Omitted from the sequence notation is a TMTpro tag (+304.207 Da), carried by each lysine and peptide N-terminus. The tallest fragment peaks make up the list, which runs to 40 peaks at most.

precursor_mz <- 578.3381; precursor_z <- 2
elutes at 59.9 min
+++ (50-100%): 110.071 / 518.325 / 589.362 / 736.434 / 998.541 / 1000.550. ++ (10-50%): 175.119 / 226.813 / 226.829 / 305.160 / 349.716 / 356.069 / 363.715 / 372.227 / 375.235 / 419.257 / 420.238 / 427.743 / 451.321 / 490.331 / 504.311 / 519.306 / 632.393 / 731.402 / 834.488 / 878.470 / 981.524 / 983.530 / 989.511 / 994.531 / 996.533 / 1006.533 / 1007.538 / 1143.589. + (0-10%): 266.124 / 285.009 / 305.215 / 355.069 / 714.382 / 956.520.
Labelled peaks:
736.43 → y6
175.12 → y1
519.31 → b2
420.24 → b1
632.39 → b3
834.49 → b5
305.16 → y2-NH3
305.22 → cleaved tag
ID: DVITTFR
Match confidence: 98%
Molecular formula: C46[13C]7H87N11[15N]2O15
Error: -0.3 ppm
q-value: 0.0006
Measured neutral mass: 1154.662 Da

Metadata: For digestion, trypsin was used. Which instrument? Orbitrap Fusion Lumos.